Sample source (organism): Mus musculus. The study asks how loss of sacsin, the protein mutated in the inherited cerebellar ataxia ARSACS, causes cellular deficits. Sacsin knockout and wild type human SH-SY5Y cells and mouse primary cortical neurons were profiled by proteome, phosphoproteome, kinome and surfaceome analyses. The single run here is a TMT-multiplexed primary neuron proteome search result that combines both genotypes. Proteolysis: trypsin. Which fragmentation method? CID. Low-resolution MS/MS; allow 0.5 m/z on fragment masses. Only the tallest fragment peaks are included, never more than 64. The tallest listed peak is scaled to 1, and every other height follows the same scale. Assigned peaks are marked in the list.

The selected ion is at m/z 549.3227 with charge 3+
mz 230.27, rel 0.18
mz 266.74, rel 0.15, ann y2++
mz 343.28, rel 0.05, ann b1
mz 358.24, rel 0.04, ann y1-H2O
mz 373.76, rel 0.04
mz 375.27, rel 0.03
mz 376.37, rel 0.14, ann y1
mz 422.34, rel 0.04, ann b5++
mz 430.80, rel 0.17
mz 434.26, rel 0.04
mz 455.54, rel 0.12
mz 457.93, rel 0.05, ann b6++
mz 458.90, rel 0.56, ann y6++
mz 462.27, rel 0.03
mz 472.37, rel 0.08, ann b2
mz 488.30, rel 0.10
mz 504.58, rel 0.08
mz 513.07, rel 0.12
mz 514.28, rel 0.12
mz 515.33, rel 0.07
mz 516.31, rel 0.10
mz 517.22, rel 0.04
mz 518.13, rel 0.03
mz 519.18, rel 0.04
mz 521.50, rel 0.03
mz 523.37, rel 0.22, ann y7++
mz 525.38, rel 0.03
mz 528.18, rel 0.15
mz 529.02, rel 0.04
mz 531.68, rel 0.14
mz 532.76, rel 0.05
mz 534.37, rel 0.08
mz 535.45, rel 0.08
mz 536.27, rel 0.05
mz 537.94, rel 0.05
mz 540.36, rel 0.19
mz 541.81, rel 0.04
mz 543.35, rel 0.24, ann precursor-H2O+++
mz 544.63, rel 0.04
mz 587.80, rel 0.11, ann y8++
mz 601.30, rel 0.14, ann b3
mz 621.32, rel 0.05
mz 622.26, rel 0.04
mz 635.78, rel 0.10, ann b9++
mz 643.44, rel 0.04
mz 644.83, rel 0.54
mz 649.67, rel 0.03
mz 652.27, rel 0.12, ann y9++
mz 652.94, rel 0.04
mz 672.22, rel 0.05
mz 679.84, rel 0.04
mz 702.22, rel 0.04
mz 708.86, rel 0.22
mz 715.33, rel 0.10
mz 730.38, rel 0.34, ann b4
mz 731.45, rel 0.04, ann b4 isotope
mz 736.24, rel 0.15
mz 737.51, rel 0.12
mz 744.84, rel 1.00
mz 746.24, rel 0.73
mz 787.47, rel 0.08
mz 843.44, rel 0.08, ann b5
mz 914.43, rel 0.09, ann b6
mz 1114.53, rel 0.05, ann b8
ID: [TMT6plex]-LEEELAAERK[TMT6plex], near certain, 99%
Modifications: a TMT 6/10/11-plex tag on the N-terminus and a TMT 6/10/11-plex tag on K10
Formula: C66[13C]8H126N16[15N]2O23
Calculated mass: 1644.9452 Da
Mass error: +0.6 ppm
Share of listed intensity explained: 32%
From protein: CTTNBP2 N-terminal-like protein (Cttnbp2nl, Q99LJ0)
Location: 217-226
Neutral mass: 1644.946 Da